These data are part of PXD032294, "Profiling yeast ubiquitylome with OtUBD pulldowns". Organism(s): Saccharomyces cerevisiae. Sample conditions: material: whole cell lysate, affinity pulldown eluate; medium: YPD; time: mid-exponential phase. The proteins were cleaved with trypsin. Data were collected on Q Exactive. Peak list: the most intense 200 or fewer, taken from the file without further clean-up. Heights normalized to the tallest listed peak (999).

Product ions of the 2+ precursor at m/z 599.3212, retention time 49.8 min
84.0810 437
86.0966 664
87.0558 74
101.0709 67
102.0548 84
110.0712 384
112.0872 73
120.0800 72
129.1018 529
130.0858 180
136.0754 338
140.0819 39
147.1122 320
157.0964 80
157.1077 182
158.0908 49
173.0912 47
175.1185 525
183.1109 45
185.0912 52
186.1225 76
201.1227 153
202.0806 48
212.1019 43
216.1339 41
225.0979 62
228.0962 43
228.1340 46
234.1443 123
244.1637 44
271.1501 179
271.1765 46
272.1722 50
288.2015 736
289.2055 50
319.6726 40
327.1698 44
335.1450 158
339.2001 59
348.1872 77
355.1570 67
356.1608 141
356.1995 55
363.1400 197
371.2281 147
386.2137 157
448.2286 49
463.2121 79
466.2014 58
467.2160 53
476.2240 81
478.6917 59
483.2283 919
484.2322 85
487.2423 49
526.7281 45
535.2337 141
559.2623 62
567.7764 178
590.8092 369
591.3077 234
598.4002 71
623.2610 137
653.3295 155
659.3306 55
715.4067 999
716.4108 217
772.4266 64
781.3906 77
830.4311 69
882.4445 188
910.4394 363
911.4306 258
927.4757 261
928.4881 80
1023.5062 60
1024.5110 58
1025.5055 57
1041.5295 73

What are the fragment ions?
86.10	immonium L/I
87.06	immonium N
101.07	immonium Q
102.05	immonium E
112.09	immonium R-NH3
157.11	y1-H2O
158.09	y1-NH3
175.12	y1
212.10	internal NP
271.15	b2
271.18	y2-NH3
288.20	y2
289.21	y2 M+1
327.17	b6 2+
466.20	b4-NH3
483.23	b4
484.23	b4 M+1
590.81	prec-NH3 2+
591.31	prec-NH3 2+ M+1
653.33	b6
715.41	y6
716.41	y6 M+1
781.39	b7
830.43	y7
910.44	b8
927.48	y8
1023.51	b9
1024.51	b9 M+1
1025.51	b9 M+2
1041.53	y9

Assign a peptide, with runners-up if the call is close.
RNPN[Deamidated]GLQELR
How sure: 0.99

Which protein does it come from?
Nuclear cap-binding protein subunit 2 (CBC2, Q08920), residues 31 to 40.

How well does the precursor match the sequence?
The deviation from the calculated m/z of 599.3204 is +1.4 ppm.

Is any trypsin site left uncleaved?
Missed after R1; count 1.

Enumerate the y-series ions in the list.
y1, y2, y6, y7, y8 and y9.